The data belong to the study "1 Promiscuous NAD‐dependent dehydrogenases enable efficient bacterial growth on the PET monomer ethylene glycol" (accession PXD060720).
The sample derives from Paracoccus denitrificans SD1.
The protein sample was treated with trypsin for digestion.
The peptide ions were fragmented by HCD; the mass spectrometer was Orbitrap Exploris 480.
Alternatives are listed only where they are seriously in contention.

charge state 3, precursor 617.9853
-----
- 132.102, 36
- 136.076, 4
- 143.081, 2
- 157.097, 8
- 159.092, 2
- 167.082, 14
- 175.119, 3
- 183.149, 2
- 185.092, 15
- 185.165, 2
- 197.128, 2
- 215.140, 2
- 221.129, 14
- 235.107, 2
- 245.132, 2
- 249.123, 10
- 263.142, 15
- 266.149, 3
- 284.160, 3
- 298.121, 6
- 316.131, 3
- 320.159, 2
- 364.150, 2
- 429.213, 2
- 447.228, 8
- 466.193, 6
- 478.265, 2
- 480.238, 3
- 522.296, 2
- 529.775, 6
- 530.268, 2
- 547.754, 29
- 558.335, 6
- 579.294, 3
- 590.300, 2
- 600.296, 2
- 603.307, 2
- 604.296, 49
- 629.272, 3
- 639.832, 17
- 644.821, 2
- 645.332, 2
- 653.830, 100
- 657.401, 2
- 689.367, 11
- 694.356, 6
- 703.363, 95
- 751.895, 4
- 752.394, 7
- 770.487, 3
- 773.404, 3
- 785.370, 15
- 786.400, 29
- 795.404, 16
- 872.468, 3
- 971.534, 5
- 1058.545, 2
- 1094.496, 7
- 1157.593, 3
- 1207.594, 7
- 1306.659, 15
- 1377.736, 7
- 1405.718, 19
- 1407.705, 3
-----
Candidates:
  TFADGHRPPDLVVPSML | 0.99
Calculated mass: 1850.9349 Da
Error: -0.4 ppm
Share of listed intensity explained: 83%
Bond coverage: 11 of 16
Source protein: Glyoxylate reductase (Pden_1941, A1B3E0)
Taxon: Paracoccus denitrificans
Residues whose order the peaks leave open: T1-F2, D4-H6, P8-D10
Assignments:
ion	m/z
y1	132.102
y2	263.142
y4	447.228
b2	249.123
b3	320.159
b6	629.272
b7	785.370
b10	1094.496
b10++	547.754
b11	1207.594
b11++	604.296
b12	1306.659
b12++	653.830
b13	1405.718
b13++	703.363
b14++	751.895
b15++	795.404
y2-H2O	245.132
y4-H2O	429.213
b12-H2O++	644.821
b13-H2O++	694.356
b15-H2O++	786.400
a2	221.129
a13	1377.736
internal PS-CO	157.097
internal PS-H2O	167.082
internal PS	185.092
internal VP	197.128
internal VPS-H2O	266.149
internal VPS	284.160
internal PSM-H2O	298.121
internal PSM	316.131